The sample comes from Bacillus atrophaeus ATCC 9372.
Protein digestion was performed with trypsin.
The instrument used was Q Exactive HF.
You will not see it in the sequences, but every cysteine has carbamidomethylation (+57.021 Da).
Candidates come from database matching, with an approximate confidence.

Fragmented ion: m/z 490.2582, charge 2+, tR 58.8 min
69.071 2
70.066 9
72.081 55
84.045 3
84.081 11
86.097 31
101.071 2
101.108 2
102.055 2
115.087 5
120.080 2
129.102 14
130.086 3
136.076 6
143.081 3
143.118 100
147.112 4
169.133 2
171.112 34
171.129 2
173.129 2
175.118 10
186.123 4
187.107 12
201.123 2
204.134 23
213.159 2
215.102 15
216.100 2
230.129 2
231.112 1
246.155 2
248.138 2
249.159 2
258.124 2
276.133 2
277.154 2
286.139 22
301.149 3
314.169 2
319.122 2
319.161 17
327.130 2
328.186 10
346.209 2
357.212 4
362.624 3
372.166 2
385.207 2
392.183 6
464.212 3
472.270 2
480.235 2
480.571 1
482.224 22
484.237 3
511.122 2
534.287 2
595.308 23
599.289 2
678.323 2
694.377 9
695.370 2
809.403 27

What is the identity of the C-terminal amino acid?
Lysine, symbol K.

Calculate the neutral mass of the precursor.
Subtract 1.00728 from the m/z and multiply the result by 2: 978.502 Da.

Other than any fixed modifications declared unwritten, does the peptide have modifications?
Modifications to report: none.

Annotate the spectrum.
147.112 y1 +K, 204.134 y2 +G, 319.161 y3 +D, 482.224 y4 +Y, 595.308 y5 +L, 694.377 y6 +V, 809.403 y7 +D, 171.112 b2 +AV, 286.139 b3 +D, 385.207 b4 +V, 129.102 y1-H2O, 130.086 y1-NH3, 186.123 y2-H2O, 187.107 y2-NH3, 301.149 y3-H2O, 464.212 y4-H2O, 143.118 a2, 357.212 a4, 213.159 int(VL), 215.102 int(VD), 249.159 int(LY-CO), 277.154 int(LY), 314.169 int(VDV), 328.186 int(DVL), 392.183 int(LYD), 72.081 Imm-V, 84.081 Imm-K-NH3, 86.097 Imm-L/I, 101.108 Imm-K, 136.076 Imm-Y

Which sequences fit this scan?
AVDVLYDGK
P(correct): 0.99
Close rivals: none in contention

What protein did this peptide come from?
pyridoxal kinase (BATR1942_16900, A0ABM5M2L7), residues 188 to 196.

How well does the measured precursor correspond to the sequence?
theoretical_mz=490.2584; error=-0.4 ppm.